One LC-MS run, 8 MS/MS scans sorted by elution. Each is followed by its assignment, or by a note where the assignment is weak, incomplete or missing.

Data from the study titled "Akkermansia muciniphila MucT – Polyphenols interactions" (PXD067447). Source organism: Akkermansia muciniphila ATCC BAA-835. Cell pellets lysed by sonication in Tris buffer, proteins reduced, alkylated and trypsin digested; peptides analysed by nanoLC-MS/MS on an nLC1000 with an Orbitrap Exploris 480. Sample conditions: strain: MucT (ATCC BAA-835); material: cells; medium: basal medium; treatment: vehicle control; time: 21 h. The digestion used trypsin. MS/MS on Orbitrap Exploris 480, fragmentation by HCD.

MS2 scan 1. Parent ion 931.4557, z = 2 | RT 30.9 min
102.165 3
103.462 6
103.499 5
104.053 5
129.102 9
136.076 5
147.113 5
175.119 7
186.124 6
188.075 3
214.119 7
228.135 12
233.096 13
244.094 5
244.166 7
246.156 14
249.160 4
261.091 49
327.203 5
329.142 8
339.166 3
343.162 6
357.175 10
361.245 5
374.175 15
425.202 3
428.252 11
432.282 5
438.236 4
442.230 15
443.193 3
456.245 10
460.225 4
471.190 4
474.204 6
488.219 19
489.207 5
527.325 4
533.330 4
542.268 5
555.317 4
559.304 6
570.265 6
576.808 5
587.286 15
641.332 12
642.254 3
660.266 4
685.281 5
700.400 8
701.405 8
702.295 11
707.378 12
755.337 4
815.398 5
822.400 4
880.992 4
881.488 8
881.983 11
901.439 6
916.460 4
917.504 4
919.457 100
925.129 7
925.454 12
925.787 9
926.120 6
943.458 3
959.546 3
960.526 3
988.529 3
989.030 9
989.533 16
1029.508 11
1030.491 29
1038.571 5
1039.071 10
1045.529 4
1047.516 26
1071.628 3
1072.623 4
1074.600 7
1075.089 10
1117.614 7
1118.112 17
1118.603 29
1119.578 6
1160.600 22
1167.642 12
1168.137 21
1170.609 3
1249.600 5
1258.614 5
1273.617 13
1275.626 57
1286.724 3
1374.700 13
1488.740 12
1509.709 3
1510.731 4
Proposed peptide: MEINVDIQPDC(pam)TATLK
Certainty: fairly high, 90%
PTMs: propionamide on C11; Elemental formula: C78H132N20O28S2; Error: +0.4 ppm; Bond coverage: 13 of 15; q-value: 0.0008; Residues the ladder does not order: M1-E2, T14-L15
What each peak is: {"104.053": "M immonium", "129.102": "y1-18", "147.113": "y1", "186.124": "int(NV-28)", "214.119": "int(NV)", "228.135": "int(IN)", "233.096": "a2", "261.091": "b2", "327.203": "int(INV)", "339.166": "int(EIN-18)", "357.175": "int(EIN)", "361.245": "y3", "374.175": "b3", "432.282": "y4", "442.230": "int(INVD)", "456.245": "int(EINV)", "460.225": "a4", "471.190": "b4-17", "488.219": "b4", "533.330": "y5", "570.265": "b5-17", "587.286": "b5", "660.266": "int(PDC(pam)TAT)", "685.281": "b6-17", "707.378": "y6", "815.398": "b7", "822.400": "y7", "901.439": "y8-18", "919.457": "y8", "925.454": "b8-18", "943.458": "b8", "1029.508": "y9-18", "1030.491": "y9-17", "1047.516": "y9", "1160.600": "y10", "1275.626": "y11", "1374.700": "y12", "1488.740": "y13"}

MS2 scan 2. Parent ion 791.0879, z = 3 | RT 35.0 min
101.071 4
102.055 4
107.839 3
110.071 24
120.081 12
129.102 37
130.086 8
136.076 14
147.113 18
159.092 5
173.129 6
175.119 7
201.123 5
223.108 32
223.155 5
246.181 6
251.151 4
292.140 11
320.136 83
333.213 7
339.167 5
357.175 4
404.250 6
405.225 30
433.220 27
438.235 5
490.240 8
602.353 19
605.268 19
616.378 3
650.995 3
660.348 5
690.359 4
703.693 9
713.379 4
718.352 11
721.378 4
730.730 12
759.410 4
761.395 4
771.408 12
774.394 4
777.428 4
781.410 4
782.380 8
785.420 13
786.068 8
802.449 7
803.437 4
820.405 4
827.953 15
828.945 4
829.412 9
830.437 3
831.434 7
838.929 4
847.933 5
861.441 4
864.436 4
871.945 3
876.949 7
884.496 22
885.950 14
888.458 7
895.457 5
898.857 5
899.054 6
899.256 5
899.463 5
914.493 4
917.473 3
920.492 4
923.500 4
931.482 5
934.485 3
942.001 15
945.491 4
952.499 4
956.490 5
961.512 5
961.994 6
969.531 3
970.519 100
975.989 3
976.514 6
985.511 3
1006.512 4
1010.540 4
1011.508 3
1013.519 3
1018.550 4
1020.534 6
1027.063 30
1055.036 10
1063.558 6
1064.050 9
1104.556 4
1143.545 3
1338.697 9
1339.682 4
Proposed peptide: unassigned

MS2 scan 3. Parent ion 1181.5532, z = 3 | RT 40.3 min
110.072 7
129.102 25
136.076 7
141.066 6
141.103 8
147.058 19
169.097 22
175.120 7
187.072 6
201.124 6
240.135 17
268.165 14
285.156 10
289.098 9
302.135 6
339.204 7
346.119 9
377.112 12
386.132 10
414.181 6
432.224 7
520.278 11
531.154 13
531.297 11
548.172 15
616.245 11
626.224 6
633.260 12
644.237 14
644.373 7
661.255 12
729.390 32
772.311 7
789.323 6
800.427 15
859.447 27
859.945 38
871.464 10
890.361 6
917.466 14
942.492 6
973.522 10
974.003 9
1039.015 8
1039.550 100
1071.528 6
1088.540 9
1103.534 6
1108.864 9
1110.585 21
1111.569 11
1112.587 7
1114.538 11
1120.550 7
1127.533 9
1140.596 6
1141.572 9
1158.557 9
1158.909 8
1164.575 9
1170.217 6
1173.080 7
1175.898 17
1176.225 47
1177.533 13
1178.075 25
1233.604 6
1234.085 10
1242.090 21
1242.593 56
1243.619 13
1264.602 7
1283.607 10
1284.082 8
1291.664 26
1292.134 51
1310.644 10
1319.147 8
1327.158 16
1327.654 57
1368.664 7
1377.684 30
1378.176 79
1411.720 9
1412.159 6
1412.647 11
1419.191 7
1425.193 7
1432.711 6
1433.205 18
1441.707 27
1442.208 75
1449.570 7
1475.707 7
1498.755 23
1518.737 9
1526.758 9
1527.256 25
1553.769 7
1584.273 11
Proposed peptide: SDC(pam)NGLQTAVENYMLDNGRVPVAWSSREMTK
Certainty: very low, 35%
What each peak is: {"129.102": "y1-18", "136.076": "Y immonium", "268.165": "int(PVA)", "285.156": "int(NGL)", "346.119": "int(C(pam)NG)", "377.112": "b3", "531.154": "b5-17", "548.172": "b5", "644.237": "b6-17", "661.255": "b6", "789.323": "b7", "859.447": "y15^2+", "859.945": "y15^2+ isotope", "890.361": "b8", "1039.015": "y18^2+", "1120.550": "y19^2+", "1175.898": "precursor-17^3+", "1176.225": "precursor-17^3+ isotope", "1233.604": "y21-17^2+", "1242.090": "y21^2+", "1242.593": "y21^2+ isotope", "1291.664": "y11", "1327.158": "y23^2+", "1368.664": "y24-18^2+", "1377.684": "y24^2+", "1378.176": "y24^2+ isotope", "1432.711": "y25-18^2+", "1433.205": "y25-17^2+", "1441.707": "y25^2+", "1442.208": "y25^2+ isotope", "1449.570": "b13-17", "1526.758": "y27^2+", "1527.256": "y27^2+ isotope"}

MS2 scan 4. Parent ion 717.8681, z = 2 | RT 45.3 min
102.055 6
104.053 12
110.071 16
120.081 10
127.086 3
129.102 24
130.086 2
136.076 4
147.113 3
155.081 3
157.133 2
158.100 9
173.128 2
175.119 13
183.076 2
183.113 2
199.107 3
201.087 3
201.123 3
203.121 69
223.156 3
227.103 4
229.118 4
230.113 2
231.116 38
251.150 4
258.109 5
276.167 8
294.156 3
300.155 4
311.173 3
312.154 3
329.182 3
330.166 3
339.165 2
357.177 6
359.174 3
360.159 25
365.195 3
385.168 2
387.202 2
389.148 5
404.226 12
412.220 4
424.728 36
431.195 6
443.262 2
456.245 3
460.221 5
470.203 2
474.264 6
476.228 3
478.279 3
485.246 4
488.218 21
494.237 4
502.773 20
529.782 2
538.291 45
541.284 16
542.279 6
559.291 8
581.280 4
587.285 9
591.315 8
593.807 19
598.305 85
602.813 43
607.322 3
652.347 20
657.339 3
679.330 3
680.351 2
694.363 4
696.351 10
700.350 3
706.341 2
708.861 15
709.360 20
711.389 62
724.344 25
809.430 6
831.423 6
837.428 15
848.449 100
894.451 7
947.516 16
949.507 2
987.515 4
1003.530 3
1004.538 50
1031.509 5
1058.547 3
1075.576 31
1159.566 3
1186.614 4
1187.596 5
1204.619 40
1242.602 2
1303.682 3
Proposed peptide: MVEAGVHLGHQTR
Certainty: high, 99%
PTMs: none; Elemental formula: C60H99N21O18S; Error: +1.3 ppm; Bond coverage: 12 of 12; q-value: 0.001; Residues the ladder does not order: none
What each peak is: {"102.055": "E immonium", "104.053": "M immonium", "110.071": "H immonium", "175.119": "y1", "183.076": "int(EA-18)", "201.087": "int(EA)", "201.123": "int(VE-28)", "203.121": "a2", "223.156": "int(HL-28)", "229.118": "int(VE)", "230.113": "int(QT)", "231.116": "b2", "251.150": "int(HL)", "258.109": "int(EAG)", "276.167": "y2", "294.156": "int(GVH)", "300.155": "int(VEA)", "357.177": "int(VEAG)", "360.159": "b3", "365.195": "int(AGVH)", "387.202": "y3-17", "404.226": "y3", "424.728": "y7^2+", "431.195": "b4", "460.221": "a5", "470.203": "b5-18", "474.264": "y8^2+", "488.218": "b5", "502.773": "y9^2+", "529.782": "y10-17^2+", "538.291": "y10^2+", "541.284": "y4", "559.291": "a6", "581.280": "y5-17", "587.285": "b6", "593.807": "y11-18^2+", "598.305": "y5", "602.813": "y11^2+", "652.347": "y12^2+", "694.363": "y6-17", "696.351": "a7", "708.861": "precursor-18^2+", "709.360": "precursor-17^2+", "711.389": "y6", "724.344": "b7", "809.430": "a8", "831.423": "y7-17", "837.428": "b8", "848.449": "y7", "894.451": "b9", "947.516": "y8", "987.515": "y9-17", "1004.538": "y9", "1031.509": "b10", "1058.547": "y10-17", "1075.576": "y10", "1159.566": "b11", "1186.614": "y11-18", "1187.596": "y11-17", "1204.619": "y11", "1242.602": "b12-18", "1303.682": "y12"}

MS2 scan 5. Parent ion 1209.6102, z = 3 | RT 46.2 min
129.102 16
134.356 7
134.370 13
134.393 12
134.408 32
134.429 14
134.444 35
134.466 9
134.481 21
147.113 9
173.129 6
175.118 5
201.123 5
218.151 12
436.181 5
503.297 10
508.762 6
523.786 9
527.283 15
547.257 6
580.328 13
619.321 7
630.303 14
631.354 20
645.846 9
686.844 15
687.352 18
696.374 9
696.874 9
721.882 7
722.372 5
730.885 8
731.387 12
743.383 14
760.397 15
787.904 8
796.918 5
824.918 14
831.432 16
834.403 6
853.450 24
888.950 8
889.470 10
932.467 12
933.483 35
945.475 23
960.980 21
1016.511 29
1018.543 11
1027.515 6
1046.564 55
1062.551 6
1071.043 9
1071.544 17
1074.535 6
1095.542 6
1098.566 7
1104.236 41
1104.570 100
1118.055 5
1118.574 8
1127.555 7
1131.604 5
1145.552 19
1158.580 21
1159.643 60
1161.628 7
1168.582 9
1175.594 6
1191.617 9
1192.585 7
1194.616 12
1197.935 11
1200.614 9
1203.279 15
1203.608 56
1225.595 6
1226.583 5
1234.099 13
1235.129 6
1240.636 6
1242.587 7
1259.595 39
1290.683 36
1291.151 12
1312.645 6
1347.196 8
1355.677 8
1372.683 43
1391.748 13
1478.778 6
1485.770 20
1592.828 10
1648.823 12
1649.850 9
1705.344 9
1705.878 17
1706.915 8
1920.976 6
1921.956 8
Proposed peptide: TVDFRNTVIIMTSNIGSQYILNEANAEQREAK isolated at M+1
Certainty: high, 99%
PTMs: none; Elemental formula: C155H253N45O53S; Bond coverage: 27 of 31; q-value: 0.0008; Residues the ladder does not order: T1-V2, F4-R5, N6-T7, R29-E30
What each peak is: {"129.102": "y1-18", "147.113": "y1", "173.129": "a2", "201.123": "b2", "218.151": "y2", "436.181": "int(GSQY)", "503.297": "y4", "508.762": "y9^2+", "523.786": "b9^2+", "580.328": "b10^2+", "619.321": "b5", "630.303": "y11^2+", "631.354": "y5", "645.846": "b11^2+", "686.844": "y12^2+", "696.374": "b12^2+", "696.874": "b12^2+ isotope", "730.885": "b13-18^2+", "731.387": "b13-18^2+ isotope", "743.383": "y13^2+", "760.397": "y6", "787.904": "b14-18^2+", "796.918": "b14^2+", "824.918": "y14^2+", "831.432": "y7", "834.403": "b7", "853.450": "b15^2+", "888.950": "y15^2+", "932.467": "y16^2+", "933.483": "b8", "945.475": "y8", "960.980": "y17^2+", "1016.511": "y9", "1046.564": "b9", "1071.043": "b19^2+", "1071.544": "b19^2+ isotope", "1074.535": "y19^2+", "1104.236": "y29^3+", "1104.570": "y29^3+ isotope", "1118.055": "y20^2+", "1118.574": "b20-18^2+", "1127.555": "y10-18", "1145.552": "y10", "1159.643": "b10", "1168.582": "y21^2+", "1175.594": "b21-17^2+", "1203.279": "precursor-18^3+", "1203.608": "precursor-17^3+", "1225.595": "y22-17^2+", "1234.099": "y22^2+", "1242.587": "y11-17", "1259.595": "y11", "1290.683": "b11", "1347.196": "y24^2+", "1355.677": "y12-17", "1372.683": "y12", "1391.748": "b12", "1478.778": "b13", "1485.770": "y13", "1592.828": "b14", "1648.823": "y14", "1705.878": "b15"}

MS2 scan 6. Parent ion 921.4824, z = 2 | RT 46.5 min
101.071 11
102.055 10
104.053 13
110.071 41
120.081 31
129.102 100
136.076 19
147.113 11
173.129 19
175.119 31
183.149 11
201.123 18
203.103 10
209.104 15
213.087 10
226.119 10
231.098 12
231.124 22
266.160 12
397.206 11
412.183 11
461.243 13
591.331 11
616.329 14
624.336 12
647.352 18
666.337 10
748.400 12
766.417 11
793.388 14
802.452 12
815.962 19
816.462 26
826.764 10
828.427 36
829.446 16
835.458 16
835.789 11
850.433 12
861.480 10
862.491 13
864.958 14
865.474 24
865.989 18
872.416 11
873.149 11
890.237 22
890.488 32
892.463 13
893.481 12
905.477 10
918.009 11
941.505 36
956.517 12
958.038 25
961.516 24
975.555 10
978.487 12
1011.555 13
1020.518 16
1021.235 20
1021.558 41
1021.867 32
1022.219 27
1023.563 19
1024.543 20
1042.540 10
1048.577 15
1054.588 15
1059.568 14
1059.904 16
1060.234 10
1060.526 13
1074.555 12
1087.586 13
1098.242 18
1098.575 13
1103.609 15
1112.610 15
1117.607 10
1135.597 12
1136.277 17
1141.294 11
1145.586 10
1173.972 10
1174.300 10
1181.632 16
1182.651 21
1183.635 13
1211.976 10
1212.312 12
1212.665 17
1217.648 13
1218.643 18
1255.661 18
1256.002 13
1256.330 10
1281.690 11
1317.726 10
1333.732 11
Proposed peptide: IPADQVDQ(deam)LLTPIFDR
Certainty: medium, 65%
What each peak is: {"101.071": "Q immonium", "120.081": "F immonium", "175.119": "y1", "183.149": "a2", "397.206": "b4", "624.336": "b6", "647.352": "y5", "748.400": "y6", "861.480": "y7", "864.958": "y15^2+", "1103.609": "y9", "1218.643": "y10", "1317.726": "y11"}

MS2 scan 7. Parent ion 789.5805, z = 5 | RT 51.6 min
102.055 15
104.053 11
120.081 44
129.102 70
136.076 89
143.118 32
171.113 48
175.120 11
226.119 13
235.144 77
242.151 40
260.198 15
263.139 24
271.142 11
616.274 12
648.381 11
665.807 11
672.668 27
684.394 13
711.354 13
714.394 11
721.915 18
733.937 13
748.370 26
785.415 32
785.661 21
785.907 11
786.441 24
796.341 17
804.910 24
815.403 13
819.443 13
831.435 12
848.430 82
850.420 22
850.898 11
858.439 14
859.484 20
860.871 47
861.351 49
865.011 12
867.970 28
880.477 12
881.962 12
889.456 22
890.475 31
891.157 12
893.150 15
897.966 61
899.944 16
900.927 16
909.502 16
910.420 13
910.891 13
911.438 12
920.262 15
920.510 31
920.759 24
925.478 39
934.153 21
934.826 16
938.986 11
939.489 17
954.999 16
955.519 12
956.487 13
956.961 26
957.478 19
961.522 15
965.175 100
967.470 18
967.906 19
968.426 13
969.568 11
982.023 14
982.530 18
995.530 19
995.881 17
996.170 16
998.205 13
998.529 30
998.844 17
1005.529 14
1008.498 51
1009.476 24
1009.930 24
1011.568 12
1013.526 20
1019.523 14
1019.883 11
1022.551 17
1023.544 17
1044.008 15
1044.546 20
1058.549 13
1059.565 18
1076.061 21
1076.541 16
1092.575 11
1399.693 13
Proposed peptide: GSHASLRDDYEVSCAEVDTLVSLCDRIPSASSIYGAR isolated at M+1
Certainty: fairly high, 90%
PTMs: none; Elemental formula: C165H264N48O60S2; Bond coverage: 11 of 36; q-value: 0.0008; Residues the ladder does not order: G1-E11, S13-A15, V17-D18, T19-L20, C24-I27, P28-A36
What each peak is: {"102.055": "E immonium", "136.076": "Y immonium", "175.120": "y1", "616.274": "b11^2+", "665.807": "b12^2+", "748.370": "y14^2+", "796.341": "b15^2+", "804.910": "y15^2+", "848.430": "y16^2+", "860.871": "b16^2+", "889.456": "y17-17^2+", "897.966": "y17^2+", "967.906": "b18^2+", "1008.498": "y10", "1009.930": "b19-17^2+"}

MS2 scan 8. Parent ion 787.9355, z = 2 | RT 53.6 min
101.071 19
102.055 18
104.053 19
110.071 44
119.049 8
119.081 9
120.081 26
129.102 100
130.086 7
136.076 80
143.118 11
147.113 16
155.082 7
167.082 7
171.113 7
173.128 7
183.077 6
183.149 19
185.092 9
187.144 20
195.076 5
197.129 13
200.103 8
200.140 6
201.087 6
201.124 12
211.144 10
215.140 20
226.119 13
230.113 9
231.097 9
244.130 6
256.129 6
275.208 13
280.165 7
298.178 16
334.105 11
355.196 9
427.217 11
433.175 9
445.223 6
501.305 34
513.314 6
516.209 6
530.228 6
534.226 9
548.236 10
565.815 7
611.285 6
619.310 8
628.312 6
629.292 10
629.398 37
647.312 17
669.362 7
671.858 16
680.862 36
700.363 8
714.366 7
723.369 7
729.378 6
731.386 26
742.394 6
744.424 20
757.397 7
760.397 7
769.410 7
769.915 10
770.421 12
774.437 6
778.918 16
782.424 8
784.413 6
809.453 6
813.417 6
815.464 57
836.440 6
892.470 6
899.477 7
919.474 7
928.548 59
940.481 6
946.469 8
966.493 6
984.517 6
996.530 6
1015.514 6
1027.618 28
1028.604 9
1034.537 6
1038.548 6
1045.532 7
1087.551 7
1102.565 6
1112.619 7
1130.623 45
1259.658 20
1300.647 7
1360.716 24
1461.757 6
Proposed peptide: LTTECVIADKPEKK
Certainty: fairly high, 90%
PTMs: none; Elemental formula: C68H119N17O23S; Error: +11.4 ppm; Bond coverage: 12 of 13; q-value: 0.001; Residues the ladder does not order: P11-E12
What each peak is: {"102.055": "E immonium", "129.102": "y1-18", "130.086": "y1-17", "147.113": "y1", "187.144": "a2", "197.129": "b2-18", "215.140": "b2", "231.097": "int(TE)", "244.130": "int(DK)", "275.208": "y2", "298.178": "b3-18", "334.105": "int(TEC)", "355.196": "int(KPE)", "427.217": "b4-18", "433.175": "int(TECV)", "445.223": "b4", "501.305": "y4", "530.228": "b5-18", "548.236": "b5", "565.815": "y10^2+", "619.310": "a6", "629.292": "b6-18", "629.398": "y5", "647.312": "b6", "671.858": "y12-18^2+", "680.862": "y12^2+", "731.386": "y13^2+", "744.424": "y6", "760.397": "b7", "778.918": "precursor-18^2+", "813.417": "b8-18", "815.464": "y7", "928.548": "y8", "946.469": "b9", "1027.618": "y9", "1112.619": "y10-18", "1130.623": "y10", "1259.658": "y11", "1300.647": "b12", "1360.716": "y12", "1461.757": "y13"}